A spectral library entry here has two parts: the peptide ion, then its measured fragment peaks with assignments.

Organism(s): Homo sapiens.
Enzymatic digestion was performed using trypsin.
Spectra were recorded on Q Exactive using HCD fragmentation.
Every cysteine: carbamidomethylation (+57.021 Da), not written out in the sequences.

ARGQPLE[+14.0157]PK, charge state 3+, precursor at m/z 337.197
1. 101.108 (int. 6) "immonium K"
2. 110.071 (int. 52)
3. 112.088 (int. 6) "immonium R-NH3"
4. 115.087 (int. 6)
5. 116.071 (int. 42)
6. 120.081 (int. 34)
7. 127.050 (int. 24)
8. 129.102 (int. 87) "y1-H2O"
9. 130.086 (int. 81) "y1-NH3"
10. 136.076 (int. 9)
11. 147.113 (int. 100) "y1"
12. 155.045 (int. 7)
13. 157.133 (int. 6)
14. 161.129 (int. 7)
15. 175.119 (int. 34)
16. 181.097 (int. 21)
17. 183.150 (int. 25) "int. PL-CO"
18. 187.144 (int. 6)
19. 193.119 (int. 17)
20. 195.087 (int. 7)
21. 195.113 (int. 9)
22. 199.180 (int. 18)
23. 201.123 (int. 8)
24. 211.119 (int. 24) "b2-NH3"
25. 211.143 (int. 21) "int. PL"
26. 213.088 (int. 7)
27. 226.155 (int. 9) "y2-H2O"
28. 227.175 (int. 6)
29. 228.145 (int. 9) "b2"
30. 231.156 (int. 10)
31. 233.131 (int. 93)
32. 234.143 (int. 18)
33. 239.114 (int. 20)
34. 242.636 (int. 35)
35. 244.165 (int. 92) "y2"
36. 247.129 (int. 7) "b5-NH3^2"
37. 255.642 (int. 8) "b5^2"
38. 260.197 (int. 30)
39. 267.665 (int. 6)
40. 285.166 (int. 23) "b3"
41. 289.674 (int. 29)
42. 299.182 (int. 37) "y5^2"
43. 302.193 (int. 57)
44. 347.203 (int. 17)
45. 354.202 (int. 21) "y6-H2O^2"
46. 355.198 (int. 44)
47. 369.212 (int. 82) "y3-H2O"
48. 376.191 (int. 23)
49. 379.170 (int. 6)
50. 385.232 (int. 34) "a4"
51. 387.224 (int. 16) "y3"
52. 396.198 (int. 25) "b4-NH3"
53. 409.231 (int. 8)
54. 413.226 (int. 97) "b4"
55. 446.220 (int. 7)
56. 447.722 (int. 8)
57. 469.749 (int. 18)
58. 484.262 (int. 34)
59. 493.253 (int. 6) "b5-NH3"
60. 500.304 (int. 18) "y4"
61. 578.338 (int. 10)
62. 597.356 (int. 8) "y5"
63. 603.372 (int. 7)
64. 606.336 (int. 18) "b6-NH3"
Reliability: 90%

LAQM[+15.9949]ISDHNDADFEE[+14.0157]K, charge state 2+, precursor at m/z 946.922
1. 101.072 (int. 86) "immonium Q"
2. 102.056 (int. 15) "immonium E"
3. 116.071 (int. 48)
4. 120.081 (int. 43) "immonium F"
5. 129.102 (int. 59) "y1-H2O"
6. 130.087 (int. 40) "y1-NH3"
7. 147.113 (int. 69) "y1"
8. 157.134 (int. 18) "a2"
9. 185.128 (int. 20) "b2"
10. 200.102 (int. 13) "int. AQ"
11. 212.103 (int. 20)
12. 254.150 (int. 17)
13. 258.144 (int. 22)
14. 272.160 (int. 100) "y2-H2O"
15. 276.102 (int. 21) "int. QM[+15.9949]"
16. 290.171 (int. 85) "y2"
17. 313.188 (int. 82) "b3"
18. 396.224 (int. 17) "b4-CH4SO"
19. 401.204 (int. 67) "y3-H2O"
20. 419.215 (int. 14) "y3"
21. 460.223 (int. 53) "b4"
22. 566.281 (int. 52) "y4"
23. 664.782 (int. 16)
24. 681.299 (int. 15) "y5"
25. 752.342 (int. 39) "y6"
26. 755.257 (int. 14)
27. 814.342 (int. 18)
28. 814.848 (int. 22)
29. 822.862 (int. 12)
30. 833.309 (int. 15)
31. 846.852 (int. 34)
32. 867.364 (int. 17) "y7"
33. 906.406 (int. 13)
34. 914.919 (int. 35) "precursor-CH4SO^2"
35. 915.416 (int. 56) "precursor-CH4SO^2+i"
36. 981.406 (int. 45) "y8"
37. 1118.463 (int. 44) "y9"
38. 1119.488 (int. 20)
39. 1233.493 (int. 39) "y10"
40. 1263.544 (int. 19)
41. 1264.560 (int. 20)
42. 1302.503 (int. 14) "y11-H2O"
43. 1320.533 (int. 78) "y11"
Reliability: 85%

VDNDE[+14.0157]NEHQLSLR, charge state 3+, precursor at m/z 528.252
1. 102.055 (int. 33) "immonium E"
2. 104.071 (int. 14)
3. 110.071 (int. 95) "immonium H"
4. 116.071 (int. 35)
5. 122.081 (int. 100)
6. 129.102 (int. 84)
7. 130.086 (int. 35)
8. 136.075 (int. 11)
9. 143.118 (int. 11)
10. 147.112 (int. 82)
11. 166.061 (int. 61)
12. 169.097 (int. 61)
13. 175.054 (int. 10)
14. 175.119 (int. 66) "y1"
15. 187.108 (int. 70) "a2"
16. 210.025 (int. 12)
17. 211.009 (int. 35)
18. 213.005 (int. 10)
19. 215.102 (int. 45) "b2"
20. 230.077 (int. 46)
21. 240.134 (int. 11)
22. 246.126 (int. 16)
23. 258.145 (int. 34)
24. 276.154 (int. 30)
25. 298.096 (int. 14)
26. 314.072 (int. 11)
27. 316.072 (int. 9)
28. 326.089 (int. 45)
29. 345.102 (int. 17) "int. DND"
30. 373.137 (int. 10) "int. NDE[+14.0157]"
31. 375.233 (int. 74) "y3"
32. 377.222 (int. 14) "y6^2"
33. 439.174 (int. 18)
34. 484.288 (int. 14)
35. 488.315 (int. 39) "y4"
36. 493.244 (int. 12)
37. 498.232 (int. 78)
38. 507.238 (int. 46)
39. 510.206 (int. 15)
40. 554.276 (int. 15)
41. 570.293 (int. 36) "y9^2"
42. 575.298 (int. 35)
43. 616.378 (int. 77) "y5"
44. 621.243 (int. 29)
45. 627.804 (int. 28) "y10^2"
46. 639.256 (int. 50)
47. 667.803 (int. 12)
48. 676.316 (int. 14) "y11-NH3^2"
49. 676.816 (int. 15) "y11-NH3^2+i"
50. 684.826 (int. 18) "y11^2"
51. 688.385 (int. 18)
52. 725.316 (int. 11)
53. 733.829 (int. 19) "y12-NH3^2"
54. 742.341 (int. 46) "y12^2"
55. 753.432 (int. 80) "y6"
56. 848.409 (int. 29)
57. 849.362 (int. 12)
58. 882.472 (int. 16) "y7"
59. 996.523 (int. 18) "y8"
Reliability: 85%

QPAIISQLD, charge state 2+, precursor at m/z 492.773
1. 101.071 (int. 28) "a1"
2. 105.066 (int. 4)
3. 110.072 (int. 4)
4. 112.088 (int. 2)
5. 116.035 (int. 8) "y1-H2O"
6. 120.081 (int. 9)
7. 123.118 (int. 8)
8. 129.066 (int. 5)
9. 134.045 (int. 45) "y1"
10. 136.076 (int. 15)
11. 141.103 (int. 3)
12. 155.118 (int. 12)
13. 157.134 (int. 27)
14. 169.098 (int. 5)
15. 175.120 (int. 9)
16. 183.113 (int. 15)
17. 185.129 (int. 3)
18. 197.129 (int. 3)
19. 198.088 (int. 8)
20. 199.182 (int. 7)
21. 200.139 (int. 100)
22. 201.123 (int. 5)
23. 202.108 (int. 5)
24. 208.108 (int. 14) "b2-H2O"
25. 209.093 (int. 4) "b2-NH3"
26. 216.098 (int. 18)
27. 226.120 (int. 4) "b2"
28. 228.134 (int. 44)
29. 232.142 (int. 13)
30. 247.129 (int. 37) "y2"
31. 252.135 (int. 5)
32. 282.181 (int. 20) "int. PAI"
33. 287.670 (int. 7)
34. 296.677 (int. 4)
35. 297.157 (int. 12) "b3"
36. 328.198 (int. 3)
37. 329.184 (int. 4) "int. ISQ"
38. 341.219 (int. 14)
39. 345.225 (int. 13)
40. 364.234 (int. 4)
41. 365.219 (int. 60)
42. 392.230 (int. 23) "b4-H2O"
43. 393.213 (int. 49) "b4-NH3"
44. 395.265 (int. 4) "int. PAII"
45. 410.240 (int. 22) "b4"
46. 444.292 (int. 3)
47. 478.304 (int. 10)
48. 505.313 (int. 16) "b5-H2O"
49. 506.299 (int. 18) "b5-NH3"
50. 523.322 (int. 18) "b5"
51. 531.323 (int. 16)
52. 574.334 (int. 8)
53. 575.327 (int. 5)
54. 592.344 (int. 19) "b6-H2O"
55. 609.375 (int. 10)
56. 610.367 (int. 5) "b6"
57. 627.377 (int. 8)
58. 628.341 (int. 5)
59. 645.368 (int. 67)
60. 702.391 (int. 9)
61. 720.403 (int. 29) "b7-H2O"
62. 738.412 (int. 10) "b7"
63. 758.453 (int. 82)
64. 881.515 (int. 13)
Reliability: 99%